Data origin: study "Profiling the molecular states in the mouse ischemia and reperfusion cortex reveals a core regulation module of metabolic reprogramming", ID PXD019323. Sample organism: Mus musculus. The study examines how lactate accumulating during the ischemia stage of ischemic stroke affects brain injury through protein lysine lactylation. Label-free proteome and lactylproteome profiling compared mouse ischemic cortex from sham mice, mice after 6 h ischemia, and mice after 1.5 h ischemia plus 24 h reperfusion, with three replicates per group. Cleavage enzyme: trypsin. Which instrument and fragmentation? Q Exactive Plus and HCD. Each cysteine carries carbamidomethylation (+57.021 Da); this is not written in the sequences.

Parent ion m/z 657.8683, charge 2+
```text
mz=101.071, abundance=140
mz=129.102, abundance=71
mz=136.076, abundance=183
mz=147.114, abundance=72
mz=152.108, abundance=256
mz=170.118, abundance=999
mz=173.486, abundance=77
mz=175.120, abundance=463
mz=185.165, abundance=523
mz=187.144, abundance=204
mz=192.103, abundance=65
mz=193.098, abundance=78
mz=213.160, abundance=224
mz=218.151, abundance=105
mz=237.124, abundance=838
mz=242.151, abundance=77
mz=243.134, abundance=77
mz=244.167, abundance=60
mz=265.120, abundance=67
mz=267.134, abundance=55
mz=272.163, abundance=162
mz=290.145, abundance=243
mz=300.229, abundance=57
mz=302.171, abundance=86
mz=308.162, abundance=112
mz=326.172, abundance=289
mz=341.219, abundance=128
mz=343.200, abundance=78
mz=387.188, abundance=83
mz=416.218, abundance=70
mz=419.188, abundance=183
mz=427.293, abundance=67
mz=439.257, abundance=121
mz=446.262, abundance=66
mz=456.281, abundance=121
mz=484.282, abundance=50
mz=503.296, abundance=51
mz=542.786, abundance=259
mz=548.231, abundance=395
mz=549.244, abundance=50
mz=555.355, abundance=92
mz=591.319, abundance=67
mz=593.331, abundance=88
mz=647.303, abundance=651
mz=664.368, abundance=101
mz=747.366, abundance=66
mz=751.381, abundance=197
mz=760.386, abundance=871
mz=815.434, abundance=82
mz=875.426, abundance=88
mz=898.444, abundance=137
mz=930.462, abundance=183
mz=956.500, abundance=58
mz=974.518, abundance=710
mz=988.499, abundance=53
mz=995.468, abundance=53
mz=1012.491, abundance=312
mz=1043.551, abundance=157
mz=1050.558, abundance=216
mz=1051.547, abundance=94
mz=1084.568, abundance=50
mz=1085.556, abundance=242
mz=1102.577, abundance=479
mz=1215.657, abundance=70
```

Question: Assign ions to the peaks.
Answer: 175.120 y1 +R, 290.145 y2 +D, 419.188 y3 +E, 548.231 y4 +E, 647.303 y5 +V, 760.386 y6 +L, 974.518 y7 +K[hydroxyisobutyryl], 1102.577 y8 +Q, 1215.657 y9 +L, 213.160 b2 +VL, 341.219 b3 +Q, 555.355 b4 +K[hydroxyisobutyryl], 956.500 y7-H2O, 1084.568 y8-H2O, 1085.556 y8-NH3, 542.786 y8-H2O^2, 185.165 a2, 242.151 internal LQ, 343.200 internal QK[hydroxyisobutyryl], 427.293 internal K[hydroxyisobutyryl]LV, 456.281 internal LQK[hydroxyisobutyryl], 101.071 immonium Q

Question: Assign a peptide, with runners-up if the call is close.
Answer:
  VLQK[hydroxyisobutyryl]LVEEDR - 90%

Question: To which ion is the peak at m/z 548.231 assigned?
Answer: Peak at m/z 548.231, assigned y4: the last 4 residues (EEDR), charge 1+.